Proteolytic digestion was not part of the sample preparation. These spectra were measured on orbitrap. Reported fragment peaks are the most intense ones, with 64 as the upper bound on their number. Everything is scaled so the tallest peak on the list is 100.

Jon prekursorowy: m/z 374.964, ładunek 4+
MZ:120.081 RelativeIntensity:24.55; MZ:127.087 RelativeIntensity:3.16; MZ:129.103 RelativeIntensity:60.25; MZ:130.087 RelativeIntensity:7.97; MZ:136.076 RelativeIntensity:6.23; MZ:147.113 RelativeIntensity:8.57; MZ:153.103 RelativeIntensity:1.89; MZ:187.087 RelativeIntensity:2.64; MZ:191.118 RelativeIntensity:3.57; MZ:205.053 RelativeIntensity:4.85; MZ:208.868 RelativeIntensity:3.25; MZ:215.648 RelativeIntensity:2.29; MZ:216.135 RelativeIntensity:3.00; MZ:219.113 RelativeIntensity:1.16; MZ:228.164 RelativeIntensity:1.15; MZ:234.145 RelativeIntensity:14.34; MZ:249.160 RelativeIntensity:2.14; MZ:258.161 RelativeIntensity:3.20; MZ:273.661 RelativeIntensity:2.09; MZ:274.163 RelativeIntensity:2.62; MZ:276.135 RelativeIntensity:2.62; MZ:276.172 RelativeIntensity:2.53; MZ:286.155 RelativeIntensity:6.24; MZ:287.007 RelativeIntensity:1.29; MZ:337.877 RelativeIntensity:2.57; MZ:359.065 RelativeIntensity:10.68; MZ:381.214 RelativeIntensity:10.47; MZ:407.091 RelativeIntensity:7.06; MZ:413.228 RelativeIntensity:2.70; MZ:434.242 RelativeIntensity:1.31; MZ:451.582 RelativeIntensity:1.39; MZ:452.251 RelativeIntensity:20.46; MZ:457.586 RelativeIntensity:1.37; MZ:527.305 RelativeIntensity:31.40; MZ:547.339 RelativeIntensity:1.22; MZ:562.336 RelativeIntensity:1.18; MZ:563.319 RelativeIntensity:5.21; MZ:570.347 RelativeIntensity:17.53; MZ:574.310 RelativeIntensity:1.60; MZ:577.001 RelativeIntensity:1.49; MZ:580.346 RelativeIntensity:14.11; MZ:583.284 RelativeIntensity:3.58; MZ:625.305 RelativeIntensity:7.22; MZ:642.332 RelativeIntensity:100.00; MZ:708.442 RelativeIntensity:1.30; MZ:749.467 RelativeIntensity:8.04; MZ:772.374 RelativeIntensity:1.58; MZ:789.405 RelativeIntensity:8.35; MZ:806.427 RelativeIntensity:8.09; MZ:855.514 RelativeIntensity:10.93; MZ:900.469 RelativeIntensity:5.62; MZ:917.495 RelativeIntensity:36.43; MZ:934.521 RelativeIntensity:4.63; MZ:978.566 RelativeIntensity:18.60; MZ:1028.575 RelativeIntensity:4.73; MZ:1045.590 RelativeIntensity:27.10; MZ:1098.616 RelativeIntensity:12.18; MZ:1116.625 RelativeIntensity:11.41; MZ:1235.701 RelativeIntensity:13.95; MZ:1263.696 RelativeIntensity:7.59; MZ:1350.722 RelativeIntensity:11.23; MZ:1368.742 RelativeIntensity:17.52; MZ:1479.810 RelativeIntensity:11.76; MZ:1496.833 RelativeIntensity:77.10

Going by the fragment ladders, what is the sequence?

The precursor ion (m/z 374.964, charge 4+) has a neutral mass of 1495.827 Da.

y fragments, read from the C-terminus, starting with one water and one proton (19.018):
y1 147.113: +128.095 = K
y2 234.145: +87.032 = S
y3 381.214: +147.069 = F
y4 452.251: +71.037 = A
y5 580.346: +128.095 = K
y6 708.442: +128.096 = K
y7 855.514: +147.072 = F
How far from the last y ion to MH+? 641.32 = residues not identified by this step

b series, N-terminal end first, starting from the mass of a proton (1.007):
b? 527.305: +526.298 = residues not identified by this step
b? 642.332: +115.027 = D
b? 789.405: +147.073 = F
b? 917.495: +128.090 = K
b? 1045.590: +128.095 = K
b? 1116.625: +71.035 = A
b? 1263.696: +147.071 = F
b? 1350.722: +87.026 = S
The last b ion falls 128.10 short of MH+ minus water, which corresponds to K

That gives <526.298>DFKKAFSK; these steps do not settle the rest.

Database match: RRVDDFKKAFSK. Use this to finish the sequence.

526.298 = RRVD (calculated 526.298)
Total: 1495.826 Da calculated, 1495.827 Da from the precursor.

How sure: near certain, 99%
Marked peaks: 120.081 immonium F, 129.103 y(1)-H2O, 130.087 y(1)-NH3, 147.113 y(1), 191.118 int(AF-CO), 216.135 y(2)-H2O, 219.113 int(AF), 234.145 y(2), 276.172 int(FK), 381.214 y(3), 434.242 y(4)-H2O, 452.251 y(4), 527.305 b(4), 562.336 y(5)-H2O, 563.319 y(5)-NH3, 580.346 y(5), 625.305 b(5)-NH3, 642.332 b(5), 708.442 y(6), 772.374 b(6)-NH3, 789.405 b(6), 855.514 y(7), 900.469 b(7)-NH3, 917.495 b(7), 1045.590 b(8), 1098.616 b(9)-H2O, 1116.625 b(9), 1235.701 a(10), 1263.696 b(10), 1350.722 b(11), 1496.833 precursor